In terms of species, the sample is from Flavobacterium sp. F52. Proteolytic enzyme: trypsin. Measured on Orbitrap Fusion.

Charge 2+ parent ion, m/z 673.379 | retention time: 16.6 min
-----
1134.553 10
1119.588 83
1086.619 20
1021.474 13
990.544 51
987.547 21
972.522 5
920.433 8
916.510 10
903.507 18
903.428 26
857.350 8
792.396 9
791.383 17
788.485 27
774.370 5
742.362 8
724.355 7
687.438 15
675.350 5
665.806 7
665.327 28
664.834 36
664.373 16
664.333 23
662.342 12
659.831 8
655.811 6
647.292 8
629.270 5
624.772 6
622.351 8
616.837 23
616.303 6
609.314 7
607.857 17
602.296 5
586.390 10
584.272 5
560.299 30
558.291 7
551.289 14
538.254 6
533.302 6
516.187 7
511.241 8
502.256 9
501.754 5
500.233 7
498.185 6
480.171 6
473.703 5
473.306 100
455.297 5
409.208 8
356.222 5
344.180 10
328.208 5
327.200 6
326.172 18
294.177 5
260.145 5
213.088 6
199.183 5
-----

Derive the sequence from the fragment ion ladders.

The precursor, m/z 673.379 with charge state 2+, has neutral mass 1344.743 Da.

Series: y; read from: C-terminus; start: water plus a proton (19.018):
y ion 473.306: +454.288 = a gap, left open
y ion 586.390: +113.084 = L/I
y ion 687.438: +101.048 = T
y ion 788.485: +101.047 = T
y ion 903.507: +115.022 = perhaps D
y ion 990.544: +87.037 = S
y ion 1119.588: +129.044 = E
Intact peptide (MH+) less the final y ion: 226.16 = perhaps L/I + L/I

That gives {226.16}ES{115.022}TTL{454.288}; these steps do not settle the rest. L is written for L/I.

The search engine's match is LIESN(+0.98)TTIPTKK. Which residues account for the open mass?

The gap of 226.16 is LI, calculated 226.168.
The gap of 115.022 is N(+0.98), calculated 115.027.
The gap of 454.288 is PTKK, calculated 454.290.
Whole peptide: calculated 1344.750 Da, measured 1344.743.

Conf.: very strong, 99%
Ion assignments: {"327.200": "internal PTK", "455.297": "y4-H2O+", "473.306": "y4+", "551.289": "y10-H2O++", "560.299": "y10++", "586.390": "y5+", "616.837": "y11++", "664.373": "precursor-H2O++", "687.438": "y6+", "742.362": "b7-H2O+", "788.485": "y7+", "903.507": "y8+", "990.544": "y9+", "1119.588": "y10+"}